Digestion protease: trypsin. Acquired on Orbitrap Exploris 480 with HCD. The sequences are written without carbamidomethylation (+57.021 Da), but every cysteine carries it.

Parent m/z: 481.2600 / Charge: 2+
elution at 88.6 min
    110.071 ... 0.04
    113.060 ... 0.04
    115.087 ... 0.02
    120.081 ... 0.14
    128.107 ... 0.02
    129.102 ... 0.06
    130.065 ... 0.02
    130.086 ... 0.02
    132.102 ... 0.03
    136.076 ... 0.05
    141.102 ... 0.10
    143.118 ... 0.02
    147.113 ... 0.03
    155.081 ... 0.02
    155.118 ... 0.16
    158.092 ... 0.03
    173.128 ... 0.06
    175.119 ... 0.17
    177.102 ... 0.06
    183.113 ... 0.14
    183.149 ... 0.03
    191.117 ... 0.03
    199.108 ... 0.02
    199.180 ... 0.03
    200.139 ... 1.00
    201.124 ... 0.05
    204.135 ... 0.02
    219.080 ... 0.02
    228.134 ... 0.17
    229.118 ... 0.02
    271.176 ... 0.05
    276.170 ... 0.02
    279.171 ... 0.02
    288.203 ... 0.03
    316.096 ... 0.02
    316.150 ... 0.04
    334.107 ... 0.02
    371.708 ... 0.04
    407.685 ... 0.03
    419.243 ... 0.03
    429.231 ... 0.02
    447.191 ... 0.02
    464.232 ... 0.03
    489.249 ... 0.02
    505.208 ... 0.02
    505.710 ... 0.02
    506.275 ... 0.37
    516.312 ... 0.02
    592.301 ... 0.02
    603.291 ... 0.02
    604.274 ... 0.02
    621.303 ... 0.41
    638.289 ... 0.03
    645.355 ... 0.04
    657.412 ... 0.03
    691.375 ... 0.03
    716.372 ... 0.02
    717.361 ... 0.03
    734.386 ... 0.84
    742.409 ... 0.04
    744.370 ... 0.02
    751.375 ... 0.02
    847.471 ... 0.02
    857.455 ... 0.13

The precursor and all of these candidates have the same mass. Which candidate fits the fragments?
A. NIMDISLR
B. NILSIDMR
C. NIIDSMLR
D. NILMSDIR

Choice C, NIIDSMLR.

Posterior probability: 99%
What each peak is:
200.139 → a2
734.386 → y6
621.303 → y5
506.275 → y4
228.134 → b2
175.119 → y1
271.176 → y2-NH3
201.124 → int(ID-CO)
316.150 → int(IDS)
158.092 → y1-NH3
288.203 → y2
717.361 → y6-NH3
419.243 → y3
716.372 → y6-H2O
604.274 → y5-NH3
447.191 → int(IDSM)
334.107 → int(DSM)
847.471 → y7
229.118 → int(ID)
603.291 → y5-H2O
429.231 → int(IIDS)
316.096 → int(DSM-H2O)
219.080 → int(SM)
489.249 → y4-NH3